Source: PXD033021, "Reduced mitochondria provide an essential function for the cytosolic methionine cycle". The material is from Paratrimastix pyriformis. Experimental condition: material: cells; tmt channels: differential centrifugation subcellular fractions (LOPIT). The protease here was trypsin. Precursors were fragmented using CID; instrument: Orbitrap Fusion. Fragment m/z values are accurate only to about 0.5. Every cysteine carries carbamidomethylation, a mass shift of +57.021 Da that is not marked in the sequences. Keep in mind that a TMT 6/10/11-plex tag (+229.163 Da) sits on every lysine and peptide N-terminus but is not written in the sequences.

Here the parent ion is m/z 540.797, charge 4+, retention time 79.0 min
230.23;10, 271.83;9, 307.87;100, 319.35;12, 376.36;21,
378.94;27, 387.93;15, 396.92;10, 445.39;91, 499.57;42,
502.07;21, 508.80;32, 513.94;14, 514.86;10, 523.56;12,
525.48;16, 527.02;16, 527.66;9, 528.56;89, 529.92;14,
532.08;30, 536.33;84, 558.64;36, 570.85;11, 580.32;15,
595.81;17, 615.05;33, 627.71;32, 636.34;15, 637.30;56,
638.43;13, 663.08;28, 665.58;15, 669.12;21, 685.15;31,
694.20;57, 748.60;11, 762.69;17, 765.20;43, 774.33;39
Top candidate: RLDCDILITGHTCK
Confidence: very high, 99%
Other possibilities: none in contention
Elemental formula: C86[13C]8H160N24[15N]2O27S2; Calculated mass: 2159.1597 Da; Intensity explained: 59%; Backbone bonds with an ion: 9 of 13; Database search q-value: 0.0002; Protein: Vacuolar protein sorting-associated protein 29 (PAPYR_1589, A0ABQ8URZ9); Protein positions: 111-124; Species: Paratrimastix pyriformis; Order taken from the database: R1-D3, C4-D5, G10-H11
Assignments: 307.87 (b3²⁺); 445.39 (b5²⁺); 536.33 (y2); 694.20 (y10²⁺ or b10²⁺); 637.30 (y3); 774.33 (y4 or b4); 558.64 (b7²⁺); 615.05 (b8²⁺); 508.80 (b11³⁺); 502.07 (b6²⁺); 376.36 (y1); 595.81 (b13³⁺); 762.69 (b11²⁺); 636.34 (y9²⁺); 387.93 (b4²⁺ or y4²⁺); 580.32 (y8²⁺); 665.58 (b9²⁺); 638.43 (y3+i); 319.35 (y3²⁺); 523.56 (y7²⁺)